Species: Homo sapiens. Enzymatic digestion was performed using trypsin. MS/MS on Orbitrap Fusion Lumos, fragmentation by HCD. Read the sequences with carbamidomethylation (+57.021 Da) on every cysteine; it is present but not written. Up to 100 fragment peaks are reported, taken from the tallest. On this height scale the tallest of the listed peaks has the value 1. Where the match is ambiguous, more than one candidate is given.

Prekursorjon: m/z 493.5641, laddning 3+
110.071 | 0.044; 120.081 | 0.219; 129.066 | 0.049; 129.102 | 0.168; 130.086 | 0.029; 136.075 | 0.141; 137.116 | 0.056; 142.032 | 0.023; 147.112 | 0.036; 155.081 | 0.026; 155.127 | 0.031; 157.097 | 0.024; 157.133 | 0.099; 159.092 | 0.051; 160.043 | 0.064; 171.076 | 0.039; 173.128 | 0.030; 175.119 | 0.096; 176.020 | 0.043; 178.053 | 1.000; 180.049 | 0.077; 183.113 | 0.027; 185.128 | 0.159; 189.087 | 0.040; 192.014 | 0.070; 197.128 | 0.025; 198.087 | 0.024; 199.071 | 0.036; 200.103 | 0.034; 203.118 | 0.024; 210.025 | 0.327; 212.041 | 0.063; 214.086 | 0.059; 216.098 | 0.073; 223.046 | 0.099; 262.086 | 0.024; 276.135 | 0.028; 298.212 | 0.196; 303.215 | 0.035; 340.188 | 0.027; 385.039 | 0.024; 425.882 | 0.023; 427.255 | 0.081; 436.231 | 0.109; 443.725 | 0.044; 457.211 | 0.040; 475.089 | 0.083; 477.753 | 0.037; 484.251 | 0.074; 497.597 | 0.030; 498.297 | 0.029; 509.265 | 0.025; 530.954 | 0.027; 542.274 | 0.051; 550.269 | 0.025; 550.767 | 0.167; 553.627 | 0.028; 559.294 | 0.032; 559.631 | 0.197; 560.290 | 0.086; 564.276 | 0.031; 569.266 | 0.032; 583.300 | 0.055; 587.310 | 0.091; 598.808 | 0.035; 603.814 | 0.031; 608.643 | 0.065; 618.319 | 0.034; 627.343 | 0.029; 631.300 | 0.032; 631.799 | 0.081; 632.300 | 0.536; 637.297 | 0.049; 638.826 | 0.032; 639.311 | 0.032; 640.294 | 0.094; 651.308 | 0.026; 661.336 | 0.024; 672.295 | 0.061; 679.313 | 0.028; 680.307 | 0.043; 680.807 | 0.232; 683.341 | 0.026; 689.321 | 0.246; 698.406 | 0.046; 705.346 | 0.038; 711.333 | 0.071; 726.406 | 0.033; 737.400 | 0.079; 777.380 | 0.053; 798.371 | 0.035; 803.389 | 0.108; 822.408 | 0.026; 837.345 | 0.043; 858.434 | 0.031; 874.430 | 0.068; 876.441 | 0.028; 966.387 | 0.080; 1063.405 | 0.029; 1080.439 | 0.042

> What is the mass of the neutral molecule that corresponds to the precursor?
Take the m/z, subtract 1.00728, multiply what remains by 3, and you get 1477.670 Da.

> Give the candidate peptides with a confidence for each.
TNYNDR[Label:13C(6)15N(4)]YDEIR[Label:13C(6)15N(4)], probability 99%

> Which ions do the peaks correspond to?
{"y1+": 185.128, "y2+": 298.212, "y3+": 427.255, "y5+": 705.346, "y6++": 436.231, "y8++": 550.767, "y9++": 632.300, "y10++": 689.321, "b2+": 216.098, "y10-NH3++": 680.807, "b2-H2O+": 198.087, "b2-NH3+": 199.071, "Imm-Y": 136.075}

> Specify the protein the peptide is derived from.
Large ribosomal subunit protein eL8 (RPL7A, P62424), residues 224 to 234.

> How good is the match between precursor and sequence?
The m/z calculates to 493.5640, so the error is +0.3 ppm.

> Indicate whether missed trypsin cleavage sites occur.
None present.